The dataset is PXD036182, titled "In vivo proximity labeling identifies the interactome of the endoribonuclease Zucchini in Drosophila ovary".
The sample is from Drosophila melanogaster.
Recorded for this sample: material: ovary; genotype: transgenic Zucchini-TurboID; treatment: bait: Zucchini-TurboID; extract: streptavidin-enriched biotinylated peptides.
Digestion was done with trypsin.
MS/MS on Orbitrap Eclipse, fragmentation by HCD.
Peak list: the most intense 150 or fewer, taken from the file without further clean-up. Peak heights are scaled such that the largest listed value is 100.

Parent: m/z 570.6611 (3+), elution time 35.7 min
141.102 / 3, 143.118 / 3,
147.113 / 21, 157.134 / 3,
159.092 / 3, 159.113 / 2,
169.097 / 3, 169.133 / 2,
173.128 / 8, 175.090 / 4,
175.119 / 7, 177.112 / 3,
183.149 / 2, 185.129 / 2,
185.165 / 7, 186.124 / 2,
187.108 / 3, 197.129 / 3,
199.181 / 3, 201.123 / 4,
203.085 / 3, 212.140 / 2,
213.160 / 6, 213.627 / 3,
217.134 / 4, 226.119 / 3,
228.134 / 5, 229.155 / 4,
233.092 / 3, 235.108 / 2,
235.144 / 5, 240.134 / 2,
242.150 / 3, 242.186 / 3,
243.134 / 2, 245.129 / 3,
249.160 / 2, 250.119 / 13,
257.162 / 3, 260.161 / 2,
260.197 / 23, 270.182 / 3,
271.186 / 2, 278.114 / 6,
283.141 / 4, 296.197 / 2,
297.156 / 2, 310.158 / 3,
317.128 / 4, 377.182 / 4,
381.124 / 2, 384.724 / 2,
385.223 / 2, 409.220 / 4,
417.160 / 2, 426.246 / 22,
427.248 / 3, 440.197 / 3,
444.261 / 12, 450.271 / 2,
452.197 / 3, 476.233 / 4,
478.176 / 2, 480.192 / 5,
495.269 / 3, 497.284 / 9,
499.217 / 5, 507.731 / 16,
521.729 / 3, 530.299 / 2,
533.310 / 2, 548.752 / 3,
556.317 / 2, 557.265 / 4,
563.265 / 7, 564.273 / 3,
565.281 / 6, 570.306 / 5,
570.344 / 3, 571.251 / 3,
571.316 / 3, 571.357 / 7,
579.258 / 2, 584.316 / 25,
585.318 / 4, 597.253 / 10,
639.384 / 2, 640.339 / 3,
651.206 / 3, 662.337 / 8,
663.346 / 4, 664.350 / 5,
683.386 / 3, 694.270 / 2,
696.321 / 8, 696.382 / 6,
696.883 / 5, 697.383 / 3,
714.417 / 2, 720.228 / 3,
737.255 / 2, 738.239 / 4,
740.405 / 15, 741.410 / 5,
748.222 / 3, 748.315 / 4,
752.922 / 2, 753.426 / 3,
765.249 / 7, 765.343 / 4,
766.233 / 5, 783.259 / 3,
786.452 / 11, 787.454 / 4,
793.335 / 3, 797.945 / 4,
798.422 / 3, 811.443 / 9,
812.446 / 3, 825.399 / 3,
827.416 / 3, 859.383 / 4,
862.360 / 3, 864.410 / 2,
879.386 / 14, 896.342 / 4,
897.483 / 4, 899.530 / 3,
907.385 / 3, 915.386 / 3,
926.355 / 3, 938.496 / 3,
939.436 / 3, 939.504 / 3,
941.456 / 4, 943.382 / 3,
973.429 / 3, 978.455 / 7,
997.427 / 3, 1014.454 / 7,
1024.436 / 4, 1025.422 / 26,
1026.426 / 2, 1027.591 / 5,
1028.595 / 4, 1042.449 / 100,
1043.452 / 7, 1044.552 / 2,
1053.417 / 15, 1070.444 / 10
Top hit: (+57.02)-AKPVVSFIAGVSAPPGR
Assignment confidence: 55%
Runners-up: AK(+57.02)PVVSFIAGVSAPPGR, probability 15%; none of these, probability 30%
Matched peaks (top candidate):
169.097: b3-NH3++
175.119: y1
213.627: y4++
240.134: b2-NH3
257.162: b2
384.724: b7-H2O++
409.220: y4-NH3
426.246: y4
427.248: y4 iso1
450.271: b8++
497.284: y5
584.316: y6
585.318: y6 iso1
639.384: b6
683.386: y7
740.405: y8
741.410: y8 iso1
786.452: b7
787.454: b7 iso1
811.443: y9
812.446: y9 iso1
899.530: b8
1027.591: b10
1028.595: b10 iso1